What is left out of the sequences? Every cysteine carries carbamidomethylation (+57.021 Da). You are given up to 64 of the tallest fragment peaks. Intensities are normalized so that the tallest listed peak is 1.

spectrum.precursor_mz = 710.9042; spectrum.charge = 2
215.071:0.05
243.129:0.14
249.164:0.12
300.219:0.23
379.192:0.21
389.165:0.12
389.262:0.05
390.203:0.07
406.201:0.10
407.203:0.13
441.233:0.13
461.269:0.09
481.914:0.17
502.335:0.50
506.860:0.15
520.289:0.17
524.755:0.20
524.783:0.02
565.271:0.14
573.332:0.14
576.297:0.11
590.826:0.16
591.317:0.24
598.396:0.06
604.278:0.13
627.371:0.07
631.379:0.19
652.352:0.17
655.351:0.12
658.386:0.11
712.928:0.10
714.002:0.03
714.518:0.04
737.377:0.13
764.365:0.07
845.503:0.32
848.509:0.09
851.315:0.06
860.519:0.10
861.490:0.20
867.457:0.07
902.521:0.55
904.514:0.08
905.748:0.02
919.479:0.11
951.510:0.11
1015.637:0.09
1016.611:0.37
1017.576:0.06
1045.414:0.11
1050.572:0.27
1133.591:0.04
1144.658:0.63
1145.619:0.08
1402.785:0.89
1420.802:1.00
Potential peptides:
  YLELGK(+86.04)ETLLR | 0.80
  YLEIGK(+86.04)ETLLR | 0.10
The sequence fits with Ile and with Leu.
Identified fragments (first sequence):
249.164  a2
406.201  b3
502.335  y4
576.297  b5
631.379  y5
845.503  y6
902.521  y7
919.479  b7
1133.591  b9
1144.658  y9
1420.802  precursor

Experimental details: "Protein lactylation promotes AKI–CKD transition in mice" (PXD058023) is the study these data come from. Organism(s): Mus musculus. Peptides were generated by digestion with trypsin. Mass spectrometer: timsTOF Pro. The peak lists were processed by MaxQuant, which moves fragments of known charge to their 1+ m/z.